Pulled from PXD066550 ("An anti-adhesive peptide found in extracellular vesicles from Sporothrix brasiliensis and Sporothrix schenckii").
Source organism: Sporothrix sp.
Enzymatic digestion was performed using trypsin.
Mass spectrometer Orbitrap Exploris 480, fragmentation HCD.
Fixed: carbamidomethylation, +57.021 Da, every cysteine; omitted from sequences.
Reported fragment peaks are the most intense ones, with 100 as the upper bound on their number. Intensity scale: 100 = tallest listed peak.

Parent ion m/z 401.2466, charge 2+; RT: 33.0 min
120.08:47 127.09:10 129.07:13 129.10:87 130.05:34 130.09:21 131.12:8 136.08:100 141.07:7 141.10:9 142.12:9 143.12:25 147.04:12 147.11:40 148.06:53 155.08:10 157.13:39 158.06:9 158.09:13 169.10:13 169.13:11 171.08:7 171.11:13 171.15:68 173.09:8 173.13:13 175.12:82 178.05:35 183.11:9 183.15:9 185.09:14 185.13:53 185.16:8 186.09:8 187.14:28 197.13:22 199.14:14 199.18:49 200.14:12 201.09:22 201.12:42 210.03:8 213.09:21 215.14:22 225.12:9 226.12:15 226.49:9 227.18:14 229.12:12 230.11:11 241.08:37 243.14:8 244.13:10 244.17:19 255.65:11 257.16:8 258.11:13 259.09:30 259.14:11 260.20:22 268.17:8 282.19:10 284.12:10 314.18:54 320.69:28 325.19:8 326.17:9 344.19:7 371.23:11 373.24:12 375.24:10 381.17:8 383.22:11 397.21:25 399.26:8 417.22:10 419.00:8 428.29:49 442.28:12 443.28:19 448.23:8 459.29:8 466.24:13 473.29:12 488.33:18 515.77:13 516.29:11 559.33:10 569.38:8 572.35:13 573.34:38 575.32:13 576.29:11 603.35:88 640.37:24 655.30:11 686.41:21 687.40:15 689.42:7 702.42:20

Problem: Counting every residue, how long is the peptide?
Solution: Its length is 7 residues.

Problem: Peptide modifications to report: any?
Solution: No, there is none to report.

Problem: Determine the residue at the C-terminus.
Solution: Arginine, i.e. R.

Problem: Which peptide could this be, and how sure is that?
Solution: {"VVDLVTR": 0.98}

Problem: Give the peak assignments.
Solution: 603.35 = y5 | 175.12 = y1 | 171.15 = a2 | 314.18 = b3 | 702.42 = y6 | 488.33 = y4 | 199.14 = b2 | 158.09 = y1-NH3 | 259.14 = y2-NH3 | 375.24 = y3

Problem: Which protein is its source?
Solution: rRNA-processing protein utp21 (UTP21, A0ABP0DES1, Sporothrix epigloea), residues 766 to 772.